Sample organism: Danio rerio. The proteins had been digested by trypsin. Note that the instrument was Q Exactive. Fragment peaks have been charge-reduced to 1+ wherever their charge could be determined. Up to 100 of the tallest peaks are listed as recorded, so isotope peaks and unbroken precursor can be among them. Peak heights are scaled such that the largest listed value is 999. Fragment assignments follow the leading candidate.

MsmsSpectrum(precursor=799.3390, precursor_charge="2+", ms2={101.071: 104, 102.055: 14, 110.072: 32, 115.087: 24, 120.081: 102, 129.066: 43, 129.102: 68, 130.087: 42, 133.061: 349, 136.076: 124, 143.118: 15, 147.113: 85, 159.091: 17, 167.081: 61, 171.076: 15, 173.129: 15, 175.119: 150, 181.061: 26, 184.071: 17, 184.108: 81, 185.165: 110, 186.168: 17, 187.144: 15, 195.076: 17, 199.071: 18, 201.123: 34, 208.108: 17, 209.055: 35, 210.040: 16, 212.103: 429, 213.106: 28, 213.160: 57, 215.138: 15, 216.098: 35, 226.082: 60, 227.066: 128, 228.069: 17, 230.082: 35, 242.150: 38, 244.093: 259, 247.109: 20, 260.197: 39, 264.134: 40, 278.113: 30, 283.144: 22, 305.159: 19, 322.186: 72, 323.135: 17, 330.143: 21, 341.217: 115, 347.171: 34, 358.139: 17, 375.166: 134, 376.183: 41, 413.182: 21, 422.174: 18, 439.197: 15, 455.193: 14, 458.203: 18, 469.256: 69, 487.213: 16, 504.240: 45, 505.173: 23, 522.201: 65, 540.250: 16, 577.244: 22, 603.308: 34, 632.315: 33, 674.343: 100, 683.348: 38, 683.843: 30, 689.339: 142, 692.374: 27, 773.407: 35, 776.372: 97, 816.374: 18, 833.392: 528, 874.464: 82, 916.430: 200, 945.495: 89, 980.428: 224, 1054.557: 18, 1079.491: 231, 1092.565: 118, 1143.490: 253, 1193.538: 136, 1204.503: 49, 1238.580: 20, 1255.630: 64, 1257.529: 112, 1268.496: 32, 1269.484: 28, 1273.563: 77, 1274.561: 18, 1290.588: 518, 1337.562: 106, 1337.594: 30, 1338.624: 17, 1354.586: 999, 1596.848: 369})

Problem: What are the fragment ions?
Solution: 175.119 [y1 +R]; 322.186 [y2 +F]; 469.256 [y3 +F]; 632.315 [y4 +Y]; 689.339 [y5 +G]; 776.372 [y6 +S]; 833.392 [y7 +G]; 980.428 [y8 +M[Oxidation]]; 1143.490 [y9 +Y]; 1257.529 [y10 +N]; 1354.586 [y11 +P]; 244.093 [b2 +DQ]; 455.193 [b4 +PN]; 305.159 [y2-NH3]; 816.374 [y7-NH3]; 916.430 [y8-CH4SO]; 1079.491 [y9-CH4SO]; 1193.538 [y10-CH4SO]; 1290.588 [y11-CH4SO]; 1337.562 [y11-NH3]; 226.082 [b2-H2O]; 227.066 [b2-NH3]; 323.135 [b3-H2O]; 216.098 [a2]; 184.108 [internal PN-CO]; 212.103 [internal PN]; 278.113 [internal NY]; 375.166 [internal PNY]; 522.201 [internal PNYM[Oxidation]]; 101.071 [immonium Q]; 120.081 [immonium F]; 136.076 [immonium Y]; 213.106 [internal PN M+1]; 228.069 [b2-NH3 M+1]

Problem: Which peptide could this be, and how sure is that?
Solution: DQPNYM[Oxidation]GSGYFFR (very high)

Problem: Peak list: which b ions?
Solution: b2 and b4.

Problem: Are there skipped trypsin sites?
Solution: No missed sites.